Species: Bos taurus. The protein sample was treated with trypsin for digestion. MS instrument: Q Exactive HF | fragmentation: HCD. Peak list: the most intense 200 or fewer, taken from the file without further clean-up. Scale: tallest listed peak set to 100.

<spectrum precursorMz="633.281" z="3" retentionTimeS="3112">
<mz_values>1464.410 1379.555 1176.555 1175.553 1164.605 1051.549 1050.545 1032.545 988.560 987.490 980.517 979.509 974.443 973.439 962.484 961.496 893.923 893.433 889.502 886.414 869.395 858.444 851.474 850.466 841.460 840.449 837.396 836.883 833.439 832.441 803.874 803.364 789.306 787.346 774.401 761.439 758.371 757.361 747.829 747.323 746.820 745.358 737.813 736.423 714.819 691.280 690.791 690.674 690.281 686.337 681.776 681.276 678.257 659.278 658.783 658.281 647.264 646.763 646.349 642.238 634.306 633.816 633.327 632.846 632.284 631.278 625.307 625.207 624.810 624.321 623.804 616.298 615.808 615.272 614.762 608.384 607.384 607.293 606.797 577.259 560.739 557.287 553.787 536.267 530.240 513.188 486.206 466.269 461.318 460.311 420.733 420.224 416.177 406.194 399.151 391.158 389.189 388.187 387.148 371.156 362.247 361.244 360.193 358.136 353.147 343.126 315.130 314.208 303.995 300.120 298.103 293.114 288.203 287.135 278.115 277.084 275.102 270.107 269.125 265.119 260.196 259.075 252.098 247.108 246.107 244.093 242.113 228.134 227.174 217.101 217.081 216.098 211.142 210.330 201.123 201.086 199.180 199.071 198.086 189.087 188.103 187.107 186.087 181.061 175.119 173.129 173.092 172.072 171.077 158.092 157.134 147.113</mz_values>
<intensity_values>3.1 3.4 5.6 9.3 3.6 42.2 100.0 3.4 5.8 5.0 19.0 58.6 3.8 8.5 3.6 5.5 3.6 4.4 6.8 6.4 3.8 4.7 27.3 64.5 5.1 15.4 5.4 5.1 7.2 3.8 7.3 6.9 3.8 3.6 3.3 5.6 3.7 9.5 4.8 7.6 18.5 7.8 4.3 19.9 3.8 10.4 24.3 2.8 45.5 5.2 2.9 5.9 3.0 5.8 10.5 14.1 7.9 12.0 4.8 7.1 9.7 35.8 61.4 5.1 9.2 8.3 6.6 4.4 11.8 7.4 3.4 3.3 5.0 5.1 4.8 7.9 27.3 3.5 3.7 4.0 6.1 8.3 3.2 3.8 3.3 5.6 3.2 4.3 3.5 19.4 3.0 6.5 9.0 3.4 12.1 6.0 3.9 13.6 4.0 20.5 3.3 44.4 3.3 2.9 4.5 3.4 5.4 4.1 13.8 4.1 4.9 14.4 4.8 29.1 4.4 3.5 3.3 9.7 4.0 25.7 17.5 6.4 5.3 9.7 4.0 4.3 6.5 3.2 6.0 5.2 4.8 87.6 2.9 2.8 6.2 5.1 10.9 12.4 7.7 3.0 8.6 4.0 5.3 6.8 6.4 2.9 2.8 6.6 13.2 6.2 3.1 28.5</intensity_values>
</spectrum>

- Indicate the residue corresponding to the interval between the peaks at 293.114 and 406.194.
  The peaks are 113.080 apart, matching leucine or isoleucine (L/I) with residue mass 113.084.

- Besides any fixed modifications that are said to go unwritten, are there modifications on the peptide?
  Yes. Modification entry: oxidation on M8 and carbamidomethylation on C14.

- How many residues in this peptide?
  Its length is 16 residues.

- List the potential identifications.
  EYLLSGDM[+15.9949]SEAEHC[+57.0215]LK
Est. probability: 99%
Also possible: n/a

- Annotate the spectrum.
  147.113 -> y1; 260.196 -> y2; 265.119 -> a2; 275.102 -> b2-H2O; 293.114 -> b2; 314.208 -> internal LLS; 388.187 -> b3-H2O; 389.189 -> b3-H2O M+1; 406.194 -> b3; 420.224 -> y3; 557.287 -> y4; 560.739 -> y9++; 614.762 -> y11-CH4SO++; 646.763 -> y11++; 647.264 -> y11++ M+1; 658.281 -> y12-CH4SO++; 658.783 -> y12-CH4SO++ M+1; 681.276 -> y12-H2O++; 681.776 -> y12-H2O++ M+1; 686.337 -> y5; 690.281 -> y12++; 714.819 -> y13-CH4SO++; 737.813 -> y13-H2O++; 746.820 -> y13++; 747.323 -> y13++ M+1; 747.829 -> y13++ M+2; 757.361 -> y6; 758.371 -> y6 M+1; 803.364 -> y14++; 886.414 -> y7; 973.439 -> y8; 974.443 -> y8 M+1; 1379.555 -> y12

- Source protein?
  Programmed cell death protein 4 (PDCD4, A4IFD1), residues 337 to 352.

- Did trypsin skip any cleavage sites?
  Count: 0.